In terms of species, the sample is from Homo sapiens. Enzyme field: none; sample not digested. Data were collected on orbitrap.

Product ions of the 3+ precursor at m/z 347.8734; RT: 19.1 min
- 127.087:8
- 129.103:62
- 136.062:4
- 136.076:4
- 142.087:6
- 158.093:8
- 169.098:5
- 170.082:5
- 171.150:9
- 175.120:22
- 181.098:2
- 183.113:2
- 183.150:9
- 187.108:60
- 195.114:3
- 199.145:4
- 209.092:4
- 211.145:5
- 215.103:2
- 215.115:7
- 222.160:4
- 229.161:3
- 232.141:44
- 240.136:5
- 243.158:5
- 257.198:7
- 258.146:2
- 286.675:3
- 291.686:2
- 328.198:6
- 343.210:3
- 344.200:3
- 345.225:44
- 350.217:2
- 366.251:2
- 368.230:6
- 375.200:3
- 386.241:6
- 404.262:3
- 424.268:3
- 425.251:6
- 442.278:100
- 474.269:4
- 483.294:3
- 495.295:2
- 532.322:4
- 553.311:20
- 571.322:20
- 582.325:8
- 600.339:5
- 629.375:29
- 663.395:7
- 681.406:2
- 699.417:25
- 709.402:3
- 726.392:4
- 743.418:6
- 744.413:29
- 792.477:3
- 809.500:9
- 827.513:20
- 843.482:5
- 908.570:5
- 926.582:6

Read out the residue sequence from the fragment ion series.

The precursor ion at m/z 347.8734 carries charge 3+, so its neutral mass is 1040.598 Da.

From a start of water plus a proton (19.018), the y ions read from the C-terminal end:
y1 175.120: +156.102 = R
y2 232.141: +57.021 = G
y3 345.225: +113.084 = L/I
y4 442.278: +97.053 = P
y5 571.322: +129.044 = E
y6 699.417: +128.095 = K
y7 827.513: +128.096 = K
y8 926.582: +99.069 = V
Subtracting the last y ion from MH+: 115.02 = D

For the b series, read from the N-terminus and start from a proton (1.007):
b2 215.103: +214.096 = a gap, perhaps D + V
b ion 600.339: +385.236 = a gap that this step does not resolve

Assigned peptide DVKKEPLGR, theoretical mass 1040.598 Da. The masses do not tell L from I, so that choice is not read from the ladders.

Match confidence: 0.99
What each peak is: 158.093 y(1)-NH3, 175.120 y(1), 183.150 internal PL-CO, 187.108 a(2), 211.145 internal PL, 215.103 b(2), 215.115 y(2)-NH3, 232.141 y(2), 240.136 internal KE-H2O, 257.198 internal KK, 258.146 internal KE, 328.198 y(3)-NH3, 345.225 y(3), 368.230 internal KKE-H2O, 386.241 internal KKE, 424.268 y(4)-H2O, 425.251 y(4)-NH3, 442.278 y(4), 483.294 internal KKEP, 553.311 y(5)-H2O, 571.322 y(5), 582.325 b(5)-H2O, 600.339 b(5), 681.406 y(6)-H2O, 699.417 y(6), 809.500 y(7)-H2O, 827.513 y(7), 908.570 y(8)-H2O, 926.582 y(8)